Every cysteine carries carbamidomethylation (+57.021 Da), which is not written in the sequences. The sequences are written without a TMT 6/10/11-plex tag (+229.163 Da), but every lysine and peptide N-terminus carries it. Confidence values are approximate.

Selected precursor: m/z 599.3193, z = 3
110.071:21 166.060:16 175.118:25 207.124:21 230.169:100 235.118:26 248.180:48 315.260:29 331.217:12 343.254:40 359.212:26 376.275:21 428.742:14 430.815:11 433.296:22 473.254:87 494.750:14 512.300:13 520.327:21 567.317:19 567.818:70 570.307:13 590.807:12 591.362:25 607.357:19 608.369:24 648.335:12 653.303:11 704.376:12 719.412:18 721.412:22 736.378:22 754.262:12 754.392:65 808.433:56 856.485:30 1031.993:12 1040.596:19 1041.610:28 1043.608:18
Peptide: ENPPSPHSNSSGK (probable, 90%)
Elemental formula: C70[13C]8H124N20[15N]2O26; Theoretical neutral mass: 1794.9266 Da; Precursor mass error: +5.3 ppm; Cleavages seen: 9 of 12; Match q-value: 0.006; Protein: Swi5-dependent recombination DNA repair protein 1 homolog (Sfr1, Q8BP27); Position in protein: 111-123; Species: Mus musculus; Neutral mass: 1794.936 Da
Peak labels:
| m/z | ion |
|---|---|
| 376.28 | y1 |
| 433.30 | y2 |
| 520.33 | y3 |
| 607.36 | y4 |
| 808.43 | y6 |
| 359.21 | b1 |
| 473.25 | b2 |
| 570.31 | b3 |
| 754.39 | b5 |
| 494.75 | b7^2 |
| 704.38 | y5-NH3 |
| 736.38 | b5-H2O |
| 331.22 | a1 |
| 110.07 | immonium H |
| 230.17 | tag ion |

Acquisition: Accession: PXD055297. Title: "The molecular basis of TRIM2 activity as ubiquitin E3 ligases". Species in the dataset: Homo sapiens and Mus musculus. Digested with trypsin. Fragmented using HCD.